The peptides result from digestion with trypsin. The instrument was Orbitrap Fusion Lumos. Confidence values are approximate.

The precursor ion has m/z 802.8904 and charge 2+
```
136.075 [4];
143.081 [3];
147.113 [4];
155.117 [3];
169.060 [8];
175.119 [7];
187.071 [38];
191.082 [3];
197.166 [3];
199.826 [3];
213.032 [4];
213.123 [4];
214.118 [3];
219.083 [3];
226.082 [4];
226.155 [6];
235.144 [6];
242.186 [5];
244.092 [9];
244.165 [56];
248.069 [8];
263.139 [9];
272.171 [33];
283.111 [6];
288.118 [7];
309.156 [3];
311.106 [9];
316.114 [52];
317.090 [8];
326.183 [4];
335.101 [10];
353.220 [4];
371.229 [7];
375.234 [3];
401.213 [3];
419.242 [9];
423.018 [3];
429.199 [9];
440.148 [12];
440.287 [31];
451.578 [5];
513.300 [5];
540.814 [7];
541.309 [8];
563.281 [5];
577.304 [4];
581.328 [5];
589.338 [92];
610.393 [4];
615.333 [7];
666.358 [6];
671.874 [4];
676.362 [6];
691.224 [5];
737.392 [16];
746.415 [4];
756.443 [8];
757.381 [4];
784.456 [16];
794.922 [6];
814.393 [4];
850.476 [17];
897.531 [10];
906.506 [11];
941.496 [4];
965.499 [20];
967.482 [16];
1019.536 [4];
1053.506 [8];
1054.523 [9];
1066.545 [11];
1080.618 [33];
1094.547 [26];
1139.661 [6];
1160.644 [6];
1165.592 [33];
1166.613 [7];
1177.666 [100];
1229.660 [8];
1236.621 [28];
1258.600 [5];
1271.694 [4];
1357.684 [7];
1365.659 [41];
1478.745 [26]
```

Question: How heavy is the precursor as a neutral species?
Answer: 1603.766 Da, from (m/z − 1.00728) × 2.

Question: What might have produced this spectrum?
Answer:
  SC[Carbamidomethyl]SMNQLSSGIPVPK (very strong)

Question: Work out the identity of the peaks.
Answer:
y1+: 147.113
y2-H2O+: 226.155
y2+: 244.165
b2+: 248.069
b3-H2O+: 317.090
b3+: 335.101
y4+: 440.287
y10++: 513.300
y6+: 610.393
b6-NH3+: 691.224
y8+: 784.456
y9+: 897.531

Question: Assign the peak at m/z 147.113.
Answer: For m/z 147.113, the assignment is y1+: the last residue (K), charge 1+.

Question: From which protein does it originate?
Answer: Stromal interaction molecule 2 (STIM2, Q9P246), residues 678 to 692.

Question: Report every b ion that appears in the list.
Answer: b2 and b3.

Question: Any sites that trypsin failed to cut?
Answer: There are none.